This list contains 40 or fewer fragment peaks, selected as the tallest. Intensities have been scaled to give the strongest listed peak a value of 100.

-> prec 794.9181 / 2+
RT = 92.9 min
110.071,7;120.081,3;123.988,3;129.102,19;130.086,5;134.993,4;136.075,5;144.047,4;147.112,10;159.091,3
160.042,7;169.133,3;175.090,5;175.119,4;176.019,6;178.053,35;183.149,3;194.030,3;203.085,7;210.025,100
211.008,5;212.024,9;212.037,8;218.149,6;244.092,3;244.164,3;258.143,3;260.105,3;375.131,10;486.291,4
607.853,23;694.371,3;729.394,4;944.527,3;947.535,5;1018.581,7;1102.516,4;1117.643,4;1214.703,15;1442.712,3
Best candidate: MAGDPVANVRFNVAK [high, 99%]
Mods: none | Chemical formula: C69H113N21O20S | Mass error: +1.6 ppm | Intensity explained: 37% | Cleavages seen: 9 of 14 | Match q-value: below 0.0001 | Observed mass: 1587.822 Da | Order not fixed by the main ion series: N8-V13
Marked peaks:
110.071,7 (?);120.081,3 (imm(F));123.988,3 (?);129.102,19 (y1-18);130.086,5 (y1-17);134.993,4 (?);136.075,5 (?);144.047,4 (?);147.112,10 (y1);159.091,3 (?)
160.042,7 (?);169.133,3 (?);175.090,5 (a2);175.119,4 (?);176.019,6 (?);178.053,35 (?);183.149,3 (?);194.030,3 (?);203.085,7 (b2);210.025,100 (?)
211.008,5 (?);212.024,9 (?);212.037,8 (?);218.149,6 (y2);244.092,3 (AGD internal);244.164,3 (?);258.143,3 (?);260.105,3 (b3);375.131,10 (b4);486.291,4 (?)
607.853,23 (y11(2+));694.371,3 (?);729.394,4 (y14(2+));944.527,3 (?);947.535,5 (y8);1018.581,7 (y9);1102.516,4 (?);1117.643,4 (y10);1214.703,15 (y11);1442.712,3 (b14)

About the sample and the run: The study covers Homo sapiens and Mus musculus. The peptides result from digestion with trypsin. MS instrument: Q Exactive.